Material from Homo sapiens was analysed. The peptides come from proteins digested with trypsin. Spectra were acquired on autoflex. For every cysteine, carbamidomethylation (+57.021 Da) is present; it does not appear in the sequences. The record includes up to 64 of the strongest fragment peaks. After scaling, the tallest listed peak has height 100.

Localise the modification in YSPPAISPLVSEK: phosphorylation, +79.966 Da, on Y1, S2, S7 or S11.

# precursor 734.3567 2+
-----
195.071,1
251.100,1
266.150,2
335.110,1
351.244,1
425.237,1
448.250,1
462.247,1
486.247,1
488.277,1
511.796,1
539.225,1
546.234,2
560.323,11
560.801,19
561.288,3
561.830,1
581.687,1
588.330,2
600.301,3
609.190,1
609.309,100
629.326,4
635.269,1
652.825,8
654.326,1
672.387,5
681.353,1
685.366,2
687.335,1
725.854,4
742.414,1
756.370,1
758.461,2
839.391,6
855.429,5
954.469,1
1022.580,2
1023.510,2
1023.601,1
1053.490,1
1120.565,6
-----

YSPPAIS[Phospho]PLVSEK, modified at S7. A modification at S7 accounts for y4 at 462.247 and y6 at 672.387, whereas one at S11 does not. y11++ at 609.309, y7 at 839.391 and y10 at 1120.565 can be explained by S7 but not by S2. Checked against y11++ at 609.309, y12++ at 652.825 and y10 at 1120.565: S7 fits, no fit for Y1.

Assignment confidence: near certain
Peak assignments:
609.309 → y11++
560.323 → y11-H3PO4++
652.825 → y12++
1120.565 → y10
839.391 → y7
672.387 → y6
629.326 → b6
725.854 → p-NH3++
600.301 → y11-H2O++
266.150 → internal PPA
685.366 → p-H3PO4++
1023.510 → y9
1022.580 → y10-H3PO4
511.796 → y10-H3PO4++
251.100 → b2
462.247 → y4